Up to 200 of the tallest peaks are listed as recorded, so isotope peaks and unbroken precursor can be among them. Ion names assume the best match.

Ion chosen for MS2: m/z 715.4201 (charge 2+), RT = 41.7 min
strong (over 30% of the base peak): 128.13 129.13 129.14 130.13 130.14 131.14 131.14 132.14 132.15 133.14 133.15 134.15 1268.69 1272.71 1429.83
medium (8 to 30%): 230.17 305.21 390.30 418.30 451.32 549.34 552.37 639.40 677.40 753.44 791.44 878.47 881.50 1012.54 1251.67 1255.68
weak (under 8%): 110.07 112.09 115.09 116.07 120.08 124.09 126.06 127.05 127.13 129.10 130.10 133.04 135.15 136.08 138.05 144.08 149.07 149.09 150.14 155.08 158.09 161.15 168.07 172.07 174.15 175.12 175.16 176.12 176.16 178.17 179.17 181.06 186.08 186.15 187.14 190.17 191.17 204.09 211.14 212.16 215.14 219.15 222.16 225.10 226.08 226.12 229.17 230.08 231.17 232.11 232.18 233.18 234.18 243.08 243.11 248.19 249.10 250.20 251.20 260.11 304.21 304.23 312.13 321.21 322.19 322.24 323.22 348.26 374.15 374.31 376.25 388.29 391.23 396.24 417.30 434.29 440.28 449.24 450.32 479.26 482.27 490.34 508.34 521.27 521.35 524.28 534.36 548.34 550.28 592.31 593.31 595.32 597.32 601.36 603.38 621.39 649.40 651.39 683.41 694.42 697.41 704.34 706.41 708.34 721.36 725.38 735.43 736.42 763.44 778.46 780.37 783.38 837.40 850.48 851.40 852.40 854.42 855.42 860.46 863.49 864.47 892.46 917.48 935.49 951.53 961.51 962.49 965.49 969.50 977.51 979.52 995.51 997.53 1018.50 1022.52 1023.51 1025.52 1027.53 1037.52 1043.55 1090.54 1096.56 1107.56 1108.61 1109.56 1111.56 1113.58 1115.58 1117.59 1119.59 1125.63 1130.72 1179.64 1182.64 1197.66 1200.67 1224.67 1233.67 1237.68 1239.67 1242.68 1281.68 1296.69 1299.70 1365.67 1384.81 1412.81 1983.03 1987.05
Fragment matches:
451.32: y1
552.37: y2
639.40: y3
753.44: y4
881.50: y5
1012.54: y6
418.30: b1
549.34: b2
677.40: b3
791.44: b4
878.47: b5
979.52: b6
434.29: y1-NH3
534.36: y2-H2O
621.39: y3-H2O
735.43: y4-H2O
736.42: y4-NH3
863.49: y5-H2O
864.47: y5-NH3
995.51: y6-NH3
860.46: b5-H2O
961.51: b6-H2O
962.49: b6-NH3
390.30: a1
521.35: a2
649.40: a3
763.44: a4
850.48: a5
951.53: a6
706.41: precursor-H2O++
1429.83: precursor
374.15: int. MQN
305.21: intact tag
127.13: reporter ion
128.13: reporter ion
129.13: reporter ion
129.14: reporter ion
130.13: reporter ion
130.14: reporter ion
131.14: reporter ion
131.14: reporter ion
132.14: reporter ion
132.15: reporter ion
133.14: reporter ion
133.15: reporter ion
134.15: reporter ion
135.15: reporter ion
Proposed peptides: {"(+304.21)-LMQNSTK(+304.21)": "99%"}
Modifications: a TMTpro tag on the N-terminus and a TMTpro tag on K7
Calculated mass: 1428.8256 Da
Share of listed intensity explained: 75%
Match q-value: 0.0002
Protein match: Phospholipid-transporting ATPase (Atp8a2, A0A8I5ZQP3)
Taxon: Rattus norvegicus
Order taken from the database: none

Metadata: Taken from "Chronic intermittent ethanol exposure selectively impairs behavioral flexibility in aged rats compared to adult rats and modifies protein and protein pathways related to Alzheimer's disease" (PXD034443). The specimen is from Rattus norvegicus. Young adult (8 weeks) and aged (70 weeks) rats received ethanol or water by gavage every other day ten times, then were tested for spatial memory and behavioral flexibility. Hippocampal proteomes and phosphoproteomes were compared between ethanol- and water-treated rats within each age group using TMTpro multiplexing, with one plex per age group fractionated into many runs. The protease here was trypsin. The mass spectrometer was Q Exactive HF.